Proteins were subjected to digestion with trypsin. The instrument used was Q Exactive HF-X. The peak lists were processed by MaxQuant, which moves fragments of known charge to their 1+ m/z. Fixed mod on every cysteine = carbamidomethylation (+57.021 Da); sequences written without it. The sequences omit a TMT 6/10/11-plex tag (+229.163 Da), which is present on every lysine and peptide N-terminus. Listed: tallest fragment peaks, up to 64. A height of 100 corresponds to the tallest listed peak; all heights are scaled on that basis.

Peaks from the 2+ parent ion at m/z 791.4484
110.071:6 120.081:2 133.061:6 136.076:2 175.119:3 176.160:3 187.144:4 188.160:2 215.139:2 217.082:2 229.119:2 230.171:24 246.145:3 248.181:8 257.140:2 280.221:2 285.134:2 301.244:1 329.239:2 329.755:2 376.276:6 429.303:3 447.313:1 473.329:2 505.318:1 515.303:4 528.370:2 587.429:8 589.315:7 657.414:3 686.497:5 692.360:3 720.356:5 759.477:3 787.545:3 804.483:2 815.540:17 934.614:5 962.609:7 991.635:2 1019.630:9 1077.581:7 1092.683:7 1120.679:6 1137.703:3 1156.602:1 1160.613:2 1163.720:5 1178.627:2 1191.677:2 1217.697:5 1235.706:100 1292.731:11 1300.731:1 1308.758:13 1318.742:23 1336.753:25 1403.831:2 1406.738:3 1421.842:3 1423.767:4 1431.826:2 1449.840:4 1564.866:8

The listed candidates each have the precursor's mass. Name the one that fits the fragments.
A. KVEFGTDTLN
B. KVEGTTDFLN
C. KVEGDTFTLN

The answer is A. Matched b and y ions: 11 for A, 7 for B and 8 for C.

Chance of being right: 99%
Labelled peaks:
Imm-F 120.081
y1 133.061
internal TL-CO 187.144
internal TL 215.139
internal TD 217.082
y2-NH3 229.119
intact tag 230.171
y2 246.145
b1 587.429
b2 686.497
a3 787.545
b3 815.540
a4 934.614
b4 962.609
a5 991.635
b5 1019.630
a6 1092.683
b6 1120.679
b7-H2O 1217.697
b7 1235.706
a8 1308.758
b8-H2O 1318.742
b8 1336.753
a9 1421.842
b9-H2O 1431.826
b9 1449.840